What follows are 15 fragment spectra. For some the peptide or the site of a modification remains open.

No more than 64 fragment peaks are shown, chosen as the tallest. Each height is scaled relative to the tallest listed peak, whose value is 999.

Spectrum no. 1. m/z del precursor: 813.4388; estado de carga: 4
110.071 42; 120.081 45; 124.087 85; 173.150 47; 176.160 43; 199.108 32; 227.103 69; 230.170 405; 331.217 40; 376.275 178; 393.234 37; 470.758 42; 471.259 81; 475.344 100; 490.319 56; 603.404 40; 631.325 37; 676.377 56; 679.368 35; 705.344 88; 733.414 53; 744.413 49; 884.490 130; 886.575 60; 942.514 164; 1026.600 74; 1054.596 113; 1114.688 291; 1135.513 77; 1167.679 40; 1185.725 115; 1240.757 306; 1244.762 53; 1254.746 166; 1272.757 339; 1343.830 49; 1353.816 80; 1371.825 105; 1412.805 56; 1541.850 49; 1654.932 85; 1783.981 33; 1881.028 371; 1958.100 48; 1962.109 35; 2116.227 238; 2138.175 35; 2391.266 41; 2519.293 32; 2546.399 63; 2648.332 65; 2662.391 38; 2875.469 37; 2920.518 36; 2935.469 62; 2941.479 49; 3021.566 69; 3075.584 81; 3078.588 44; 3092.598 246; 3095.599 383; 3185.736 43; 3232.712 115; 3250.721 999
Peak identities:
mz,ion
3250.72,p
230.17,tag ion
2116.23,y11
376.28,y1
705.34,b4
1135.51,b8
2648.33,b16
2546.40,y15
490.32,y2
120.08,imm(F)
603.40,y3
331.22,b1
2875.47,b18
2920.52,y18
2519.29,b15
Ranking:
1. [TMT6plex]-TMQDSVEDFK[TMT6plex]TK[TMT6plex]YEEEINK[TMT6plex], 90%
Modifications: a TMT 6/10/11-plex tag on the N-terminus, a TMT 6/10/11-plex tag on K10, a TMT 6/10/11-plex tag on K12 and a TMT 6/10/11-plex tag on K19; From protein: Keratin, type II cytoskeletal 4 (KRT4, P19013); Precursor neutral mass: 3249.726 Da; Order not fixed by the main ion series: M2-D4, S5-D8, F9-E15

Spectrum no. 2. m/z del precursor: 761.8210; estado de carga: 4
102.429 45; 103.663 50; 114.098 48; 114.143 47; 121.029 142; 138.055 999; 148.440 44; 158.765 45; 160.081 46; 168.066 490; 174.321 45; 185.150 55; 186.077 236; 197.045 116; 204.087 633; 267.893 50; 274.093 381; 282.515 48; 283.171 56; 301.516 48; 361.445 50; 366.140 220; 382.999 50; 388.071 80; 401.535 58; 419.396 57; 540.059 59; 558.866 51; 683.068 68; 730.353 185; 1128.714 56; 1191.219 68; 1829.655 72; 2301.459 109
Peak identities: none made
Ranking: no confident match
Precursor neutral mass: 3043.255 Da

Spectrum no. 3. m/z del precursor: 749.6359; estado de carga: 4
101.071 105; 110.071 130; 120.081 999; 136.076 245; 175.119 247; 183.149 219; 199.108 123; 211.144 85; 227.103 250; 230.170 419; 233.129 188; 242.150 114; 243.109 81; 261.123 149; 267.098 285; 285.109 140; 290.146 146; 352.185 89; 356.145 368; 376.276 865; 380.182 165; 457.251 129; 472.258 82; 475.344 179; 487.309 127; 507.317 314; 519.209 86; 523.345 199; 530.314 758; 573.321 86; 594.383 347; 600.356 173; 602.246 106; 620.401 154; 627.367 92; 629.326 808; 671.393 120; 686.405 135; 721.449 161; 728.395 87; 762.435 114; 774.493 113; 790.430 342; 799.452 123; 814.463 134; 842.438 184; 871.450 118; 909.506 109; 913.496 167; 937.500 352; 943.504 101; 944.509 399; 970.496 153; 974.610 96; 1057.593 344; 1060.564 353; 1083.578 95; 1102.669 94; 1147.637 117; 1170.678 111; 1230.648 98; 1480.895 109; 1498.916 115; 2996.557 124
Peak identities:
mz,ion
120.08,imm(F)
629.33,y5
230.17,tag ion
356.15,int(PEE)
175.12,y1
136.08,imm(Y)
842.44,y7
970.50,y8
290.15,y2
101.07,imm(Q)
1230.65,y10
1083.58,y9
728.40,y6
519.21,int(PEEY)
Ranking:
1. [TMT6plex]-EK[Acetyl]PYFPIPEEYTFIQNVPLEDR, 90%
Modifications: a TMT 6/10/11-plex tag on the N-terminus and acetylation on K2; From protein: Heterogeneous nuclear ribonucleoprotein U (HNRNPU, Q00839); Precursor neutral mass: 2994.514 Da; Order not fixed by the main ion series: E1-T12, P18-E20

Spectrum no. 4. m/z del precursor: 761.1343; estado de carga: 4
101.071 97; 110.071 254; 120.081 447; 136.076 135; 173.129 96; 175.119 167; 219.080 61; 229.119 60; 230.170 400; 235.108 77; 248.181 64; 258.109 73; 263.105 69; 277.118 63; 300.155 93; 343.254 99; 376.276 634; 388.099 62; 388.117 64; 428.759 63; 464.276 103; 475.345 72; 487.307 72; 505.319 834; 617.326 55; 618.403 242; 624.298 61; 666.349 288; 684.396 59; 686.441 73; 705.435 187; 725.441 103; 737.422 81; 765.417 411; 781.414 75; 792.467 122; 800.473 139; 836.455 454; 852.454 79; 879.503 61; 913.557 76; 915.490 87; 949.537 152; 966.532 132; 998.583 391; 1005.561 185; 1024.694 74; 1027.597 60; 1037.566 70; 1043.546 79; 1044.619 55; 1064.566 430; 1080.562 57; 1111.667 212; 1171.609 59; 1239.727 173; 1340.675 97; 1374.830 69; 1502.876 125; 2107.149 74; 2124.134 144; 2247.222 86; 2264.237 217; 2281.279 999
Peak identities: none made
Ranking: none found
Precursor neutral mass: 3040.508 Da

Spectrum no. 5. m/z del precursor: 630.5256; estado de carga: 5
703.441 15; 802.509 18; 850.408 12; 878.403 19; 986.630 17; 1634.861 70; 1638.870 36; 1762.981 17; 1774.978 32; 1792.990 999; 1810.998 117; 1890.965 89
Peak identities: none made
Ranking: unidentified
Precursor neutral mass: 3147.592 Da

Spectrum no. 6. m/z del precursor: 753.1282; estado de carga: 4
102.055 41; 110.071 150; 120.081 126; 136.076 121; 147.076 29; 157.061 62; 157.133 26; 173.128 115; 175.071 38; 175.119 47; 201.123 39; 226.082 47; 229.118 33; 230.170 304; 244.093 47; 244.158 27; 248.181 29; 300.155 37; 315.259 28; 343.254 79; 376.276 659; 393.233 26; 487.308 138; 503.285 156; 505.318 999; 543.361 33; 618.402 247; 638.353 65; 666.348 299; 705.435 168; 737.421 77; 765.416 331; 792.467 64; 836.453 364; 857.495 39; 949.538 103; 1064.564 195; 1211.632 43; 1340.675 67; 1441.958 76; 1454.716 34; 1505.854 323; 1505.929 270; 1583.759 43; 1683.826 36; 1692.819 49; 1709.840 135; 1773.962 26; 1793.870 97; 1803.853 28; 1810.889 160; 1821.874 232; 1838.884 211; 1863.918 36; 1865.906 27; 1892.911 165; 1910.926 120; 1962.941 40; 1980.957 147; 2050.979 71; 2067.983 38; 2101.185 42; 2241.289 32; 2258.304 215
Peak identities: none made
Ranking: unassigned
Precursor neutral mass: 3008.484 Da

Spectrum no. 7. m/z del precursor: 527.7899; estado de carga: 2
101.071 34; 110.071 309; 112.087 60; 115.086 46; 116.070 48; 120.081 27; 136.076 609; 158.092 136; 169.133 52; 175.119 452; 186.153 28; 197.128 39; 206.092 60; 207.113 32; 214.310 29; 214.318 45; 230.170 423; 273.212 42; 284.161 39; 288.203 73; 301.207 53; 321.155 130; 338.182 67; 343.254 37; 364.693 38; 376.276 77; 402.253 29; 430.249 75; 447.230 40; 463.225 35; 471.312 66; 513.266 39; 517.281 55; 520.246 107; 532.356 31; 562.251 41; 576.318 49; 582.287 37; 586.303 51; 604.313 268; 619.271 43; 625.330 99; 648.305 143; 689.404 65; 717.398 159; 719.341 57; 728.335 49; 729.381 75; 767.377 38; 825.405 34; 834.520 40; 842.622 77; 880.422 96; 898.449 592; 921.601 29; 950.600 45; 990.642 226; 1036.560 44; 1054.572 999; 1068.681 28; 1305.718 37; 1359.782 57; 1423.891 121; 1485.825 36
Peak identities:
mz,ion
1054.57,p
136.08,imm(Y)
175.12,y1
230.17,tag ion
604.31,b4
717.40,b5
158.09,y1-NH3
321.16,y2-NH3
625.33,y5
430.25,b2
338.18,y2
689.40,a5
112.09,imm(R-NH3)
517.28,b3
301.21,b1
586.30,b4-H2O
576.32,a4
273.21,a1
402.25,a2
Ranking:
1. [TMT6plex]-AESSLYR, 85%
Modifications: a TMT 6/10/11-plex tag on the N-terminus; From protein: Paralemmin-3 (PALM3, A6NDB9); Precursor neutral mass: 1053.565 Da; Order not fixed by the main ion series: none

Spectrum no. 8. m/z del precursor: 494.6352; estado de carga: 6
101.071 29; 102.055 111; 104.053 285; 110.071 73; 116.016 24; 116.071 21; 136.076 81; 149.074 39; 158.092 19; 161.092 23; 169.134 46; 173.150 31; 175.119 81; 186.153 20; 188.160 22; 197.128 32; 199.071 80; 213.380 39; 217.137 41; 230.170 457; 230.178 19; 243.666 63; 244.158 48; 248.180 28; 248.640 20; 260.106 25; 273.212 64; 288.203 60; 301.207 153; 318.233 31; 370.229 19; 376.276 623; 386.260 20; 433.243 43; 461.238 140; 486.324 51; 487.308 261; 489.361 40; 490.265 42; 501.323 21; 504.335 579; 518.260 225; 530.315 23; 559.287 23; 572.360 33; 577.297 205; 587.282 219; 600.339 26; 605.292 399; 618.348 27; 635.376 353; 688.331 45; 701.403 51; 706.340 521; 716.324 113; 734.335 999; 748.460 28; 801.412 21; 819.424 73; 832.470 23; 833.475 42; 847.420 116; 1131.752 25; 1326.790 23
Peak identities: none made
Ranking: unknown
Precursor neutral mass: 2961.768 Da

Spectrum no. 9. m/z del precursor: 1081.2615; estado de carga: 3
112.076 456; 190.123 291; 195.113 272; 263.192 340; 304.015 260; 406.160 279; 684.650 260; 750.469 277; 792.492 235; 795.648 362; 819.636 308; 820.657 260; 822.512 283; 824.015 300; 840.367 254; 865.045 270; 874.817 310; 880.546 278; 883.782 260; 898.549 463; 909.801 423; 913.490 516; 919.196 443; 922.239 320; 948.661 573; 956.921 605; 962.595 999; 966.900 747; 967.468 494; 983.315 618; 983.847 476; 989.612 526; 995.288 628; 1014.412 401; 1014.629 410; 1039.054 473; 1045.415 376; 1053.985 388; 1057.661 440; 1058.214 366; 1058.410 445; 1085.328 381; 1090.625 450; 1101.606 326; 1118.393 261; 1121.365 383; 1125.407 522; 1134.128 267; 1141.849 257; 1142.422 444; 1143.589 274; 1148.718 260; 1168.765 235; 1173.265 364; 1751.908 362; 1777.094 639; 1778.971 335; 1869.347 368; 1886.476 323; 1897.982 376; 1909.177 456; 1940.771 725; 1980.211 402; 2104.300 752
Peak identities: none made
Ranking: no reliable match
Precursor neutral mass: 3240.763 Da

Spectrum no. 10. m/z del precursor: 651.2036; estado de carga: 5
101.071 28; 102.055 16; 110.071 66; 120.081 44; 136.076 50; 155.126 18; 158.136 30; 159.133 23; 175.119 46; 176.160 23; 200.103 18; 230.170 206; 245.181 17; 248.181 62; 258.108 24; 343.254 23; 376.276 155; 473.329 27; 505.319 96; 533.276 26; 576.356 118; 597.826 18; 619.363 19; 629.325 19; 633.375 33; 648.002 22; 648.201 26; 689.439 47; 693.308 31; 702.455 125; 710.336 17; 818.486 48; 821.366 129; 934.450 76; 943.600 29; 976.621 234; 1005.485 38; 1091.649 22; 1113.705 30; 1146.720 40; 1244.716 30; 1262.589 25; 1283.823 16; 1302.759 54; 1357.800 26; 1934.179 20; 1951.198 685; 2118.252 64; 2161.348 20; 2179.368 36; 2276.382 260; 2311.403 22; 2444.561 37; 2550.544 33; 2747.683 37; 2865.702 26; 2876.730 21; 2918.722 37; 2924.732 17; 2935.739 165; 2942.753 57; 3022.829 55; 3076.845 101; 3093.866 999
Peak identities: none made
Ranking: not identified
Precursor neutral mass: 3250.982 Da

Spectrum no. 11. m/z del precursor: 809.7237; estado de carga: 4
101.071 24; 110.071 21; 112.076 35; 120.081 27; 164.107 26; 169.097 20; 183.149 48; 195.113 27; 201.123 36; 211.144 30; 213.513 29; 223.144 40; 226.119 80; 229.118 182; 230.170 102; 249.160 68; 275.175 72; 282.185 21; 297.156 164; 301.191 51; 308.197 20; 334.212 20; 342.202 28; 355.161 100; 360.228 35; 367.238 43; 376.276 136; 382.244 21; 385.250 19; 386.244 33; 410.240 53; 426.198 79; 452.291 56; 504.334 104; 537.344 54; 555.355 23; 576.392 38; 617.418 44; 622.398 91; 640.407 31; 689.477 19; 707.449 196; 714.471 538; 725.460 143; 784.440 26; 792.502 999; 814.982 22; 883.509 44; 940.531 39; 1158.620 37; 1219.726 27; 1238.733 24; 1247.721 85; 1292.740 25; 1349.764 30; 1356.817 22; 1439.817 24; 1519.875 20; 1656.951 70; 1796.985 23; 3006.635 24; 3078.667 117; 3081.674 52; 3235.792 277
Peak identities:
mz,ion
792.50,y10^2
376.28,y1
230.17,tag ion
617.42,y3
120.08,imm(F)
1292.74,b7
101.07,imm(Q)
Ranking:
1. [TMT6plex]-GK[TMT6plex]DLC[Carbamidomethyl]LFC[Carbamidomethyl]AEIQGK[TMT6plex]PTLQLK[TMT6plex], 30%
Precursor neutral mass: 3234.866 Da

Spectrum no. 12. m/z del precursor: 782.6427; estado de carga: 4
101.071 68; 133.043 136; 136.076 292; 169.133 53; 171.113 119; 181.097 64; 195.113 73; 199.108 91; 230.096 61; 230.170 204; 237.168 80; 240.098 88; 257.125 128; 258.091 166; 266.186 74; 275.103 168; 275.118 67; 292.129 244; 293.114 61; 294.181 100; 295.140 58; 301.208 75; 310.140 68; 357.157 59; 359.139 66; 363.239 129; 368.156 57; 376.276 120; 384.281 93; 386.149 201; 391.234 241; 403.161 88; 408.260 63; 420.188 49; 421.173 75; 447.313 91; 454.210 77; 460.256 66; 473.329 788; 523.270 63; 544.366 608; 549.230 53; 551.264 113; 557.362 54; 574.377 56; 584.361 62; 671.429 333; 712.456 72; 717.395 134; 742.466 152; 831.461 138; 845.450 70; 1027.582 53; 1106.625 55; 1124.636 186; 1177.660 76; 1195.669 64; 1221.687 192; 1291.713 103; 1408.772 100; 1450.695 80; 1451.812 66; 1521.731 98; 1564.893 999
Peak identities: none made
Ranking: none found
Precursor neutral mass: 3126.542 Da

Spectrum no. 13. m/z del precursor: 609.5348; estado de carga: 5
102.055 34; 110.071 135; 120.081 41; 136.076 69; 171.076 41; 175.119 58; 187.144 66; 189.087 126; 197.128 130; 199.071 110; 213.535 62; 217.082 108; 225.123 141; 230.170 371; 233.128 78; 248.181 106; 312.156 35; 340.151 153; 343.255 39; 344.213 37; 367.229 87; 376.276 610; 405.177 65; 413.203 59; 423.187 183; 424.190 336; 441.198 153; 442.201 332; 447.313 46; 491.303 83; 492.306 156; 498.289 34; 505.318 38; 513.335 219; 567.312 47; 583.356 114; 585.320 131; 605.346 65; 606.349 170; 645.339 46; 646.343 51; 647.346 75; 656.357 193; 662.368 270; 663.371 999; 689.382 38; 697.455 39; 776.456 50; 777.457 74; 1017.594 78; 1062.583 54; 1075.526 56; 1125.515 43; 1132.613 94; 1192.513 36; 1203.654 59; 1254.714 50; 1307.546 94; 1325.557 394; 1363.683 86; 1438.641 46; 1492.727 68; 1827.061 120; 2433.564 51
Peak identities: none made
Ranking: no reliable match
Precursor neutral mass: 3042.638 Da

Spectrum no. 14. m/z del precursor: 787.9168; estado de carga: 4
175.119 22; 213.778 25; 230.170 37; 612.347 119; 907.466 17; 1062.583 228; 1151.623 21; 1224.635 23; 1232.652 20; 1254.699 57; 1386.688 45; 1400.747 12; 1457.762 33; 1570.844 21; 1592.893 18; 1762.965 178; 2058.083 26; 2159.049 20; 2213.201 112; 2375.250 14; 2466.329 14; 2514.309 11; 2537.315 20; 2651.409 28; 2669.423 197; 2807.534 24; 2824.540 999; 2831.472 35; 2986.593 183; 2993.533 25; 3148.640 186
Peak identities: none made
Ranking: no peptide assigned
Precursor neutral mass: 3147.638 Da

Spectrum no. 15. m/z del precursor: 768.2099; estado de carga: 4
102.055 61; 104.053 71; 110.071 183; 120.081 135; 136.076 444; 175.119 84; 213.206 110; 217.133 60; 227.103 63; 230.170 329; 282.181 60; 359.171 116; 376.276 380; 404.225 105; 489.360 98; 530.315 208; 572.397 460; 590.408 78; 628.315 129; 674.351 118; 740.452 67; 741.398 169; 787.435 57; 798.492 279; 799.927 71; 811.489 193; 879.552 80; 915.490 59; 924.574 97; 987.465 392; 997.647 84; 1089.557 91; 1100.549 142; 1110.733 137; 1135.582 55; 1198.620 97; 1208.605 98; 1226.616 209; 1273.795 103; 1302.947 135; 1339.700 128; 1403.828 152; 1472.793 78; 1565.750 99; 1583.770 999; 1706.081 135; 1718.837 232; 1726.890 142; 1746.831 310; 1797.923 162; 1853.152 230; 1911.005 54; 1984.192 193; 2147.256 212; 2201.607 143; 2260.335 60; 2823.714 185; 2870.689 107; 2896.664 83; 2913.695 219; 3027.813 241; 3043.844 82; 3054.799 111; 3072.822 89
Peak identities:
mz,ion
136.08,imm(Y)
376.28,y1
230.17,tag ion
1853.15,y10
2147.26,y12
1984.19,y11
120.08,imm(F)
1302.95,y5
1706.08,y9
104.05,imm(M)
102.06,imm(E)
2260.34,y13
Ranking:
1. [TMT6plex]-EK[Acetyl]PLALYMFSSNDK[TMT6plex]VIK[TMT6plex]K[TMT6plex], 75%
Precursor neutral mass: 3068.810 Da

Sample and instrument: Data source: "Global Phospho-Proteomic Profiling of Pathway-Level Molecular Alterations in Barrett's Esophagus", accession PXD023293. Origin (species): Homo sapiens. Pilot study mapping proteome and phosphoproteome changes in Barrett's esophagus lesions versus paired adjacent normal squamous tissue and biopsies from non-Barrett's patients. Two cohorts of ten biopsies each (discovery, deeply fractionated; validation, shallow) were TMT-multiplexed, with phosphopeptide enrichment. The digestion used trypsin. MS instrument: Q Exactive HF-X. Charge deconvolution was applied to those fragments whose charge was readable.